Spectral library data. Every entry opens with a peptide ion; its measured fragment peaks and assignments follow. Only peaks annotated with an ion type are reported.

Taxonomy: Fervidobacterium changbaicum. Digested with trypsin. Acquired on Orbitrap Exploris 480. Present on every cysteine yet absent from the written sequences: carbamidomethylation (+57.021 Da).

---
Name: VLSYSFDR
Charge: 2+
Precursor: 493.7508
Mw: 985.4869
ms2:
  120.08: 25  # imm F
  136.08: 84  # imm Y
  173.13: 6  # internal-LS-CO
  175.12: 33  # y(1)+
  185.16: 67  # a(2)+
  201.12: 5  # internal-LS
  213.16: 21  # b(2)+
  273.12: 6  # y(2)-NH3+
  524.25: 14  # y(4)+
  687.31: 15  # y(5)+
  756.33: 5  # y(6)-H2O+
  774.34: 100  # y(6)+
  887.43: 14  # y(7)+
Probability correct: 99%

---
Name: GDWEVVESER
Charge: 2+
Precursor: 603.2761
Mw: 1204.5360
ms2:
  159.09: 100  # imm W
  175.12: 33  # y(1)+
  304.16: 6  # y(2)+
  316.13: 15  # internal-WE
  341.12: 10  # b(3)-H2O+
  359.13: 12  # b(3)+
  391.19: 17  # y(3)+
  488.18: 11  # b(4)+
  520.23: 26  # y(4)+
  619.30: 64  # y(5)+
  718.37: 67  # y(6)+
  829.40: 9  # y(7)-H2O+
  847.42: 50  # y(7)+
  1033.49: 6  # y(8)+
Probability correct: 99%

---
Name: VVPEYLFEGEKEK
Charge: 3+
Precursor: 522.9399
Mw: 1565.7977
ms2:
  120.08: 46  # imm F
  129.10: 45  # y(1)-H2O+
  130.09: 9  # y(1)-NH3+
  136.08: 48  # imm Y
  147.11: 13  # y(1)+
  171.15: 100  # a(2)+
  199.11: 34  # internal-PE-CO
  199.14: 23  # b(2)+
  227.10: 56  # internal-PE
  258.14: 10  # y(2)-H2O+
  390.17: 42  # internal-PEY
  456.89: 13  # y(11)+++
  503.25: 14  # internal-PEYL
  590.32: 26  # y(5)+
  684.84: 19  # y(11)++
  719.36: 19  # y(6)+
  866.42: 38  # y(7)+
  979.51: 20  # y(8)+
  1142.57: 26  # y(9)+
  1271.62: 11  # y(10)+
Probability correct: 99%